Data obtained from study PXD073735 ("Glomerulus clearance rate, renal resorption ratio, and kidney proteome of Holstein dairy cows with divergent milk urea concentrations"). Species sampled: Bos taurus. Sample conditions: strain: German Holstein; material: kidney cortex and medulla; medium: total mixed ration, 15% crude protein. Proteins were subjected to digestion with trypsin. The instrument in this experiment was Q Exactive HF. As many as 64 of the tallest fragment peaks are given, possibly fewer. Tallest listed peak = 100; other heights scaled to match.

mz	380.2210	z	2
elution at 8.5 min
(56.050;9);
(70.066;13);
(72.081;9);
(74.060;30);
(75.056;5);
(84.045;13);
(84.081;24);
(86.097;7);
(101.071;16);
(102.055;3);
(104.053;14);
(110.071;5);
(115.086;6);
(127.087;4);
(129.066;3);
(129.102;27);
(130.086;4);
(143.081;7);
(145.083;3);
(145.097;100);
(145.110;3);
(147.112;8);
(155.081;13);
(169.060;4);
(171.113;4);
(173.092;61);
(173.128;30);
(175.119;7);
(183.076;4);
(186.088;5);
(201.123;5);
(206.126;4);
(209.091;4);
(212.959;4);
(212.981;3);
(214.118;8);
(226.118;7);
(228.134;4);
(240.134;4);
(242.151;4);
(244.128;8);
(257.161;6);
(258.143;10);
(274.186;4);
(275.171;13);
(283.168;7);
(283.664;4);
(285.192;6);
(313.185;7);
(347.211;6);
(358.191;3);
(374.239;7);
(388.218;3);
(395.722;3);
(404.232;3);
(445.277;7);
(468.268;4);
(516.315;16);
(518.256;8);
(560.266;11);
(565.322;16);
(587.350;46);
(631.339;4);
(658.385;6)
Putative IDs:
* TAAAAVQK (99%)
Modifications: none | Molecular formula: C32H58N10O11 | Explained intensity: 68% | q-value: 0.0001 | Source protein: Small ribosomal subunit protein uS15m (MRPS15, A0A5H1ZRH5) | Position in protein: 231-238 | Organism: Bos taurus | Neutral mass: 758.427 Da | Residues the ladder does not order: none
Annotation: y1 147.112 | y2 275.171 | y3 374.239 | y4 445.277 | y5 516.315 | y6 587.350 | y7 658.385 | b2 173.092 | b3 244.128 | y1-H2O 129.102 | y1-NH3 130.086 | y2-H2O 257.161 | y2-NH3 258.143 | b2-H2O 155.081 | b3-H2O 226.118 | a1 74.060 | a2 145.097 | internal-AA-CO 115.086 | internal-AA 143.081 | internal-AV 171.113 | internal-AAA 214.118 | internal-VQ 228.134 | internal-AAV 242.151 | internal-AAAV 313.185 | imm V 72.081 | imm Q-NH3 84.045 | imm K-NH3 84.081 | imm Q 101.071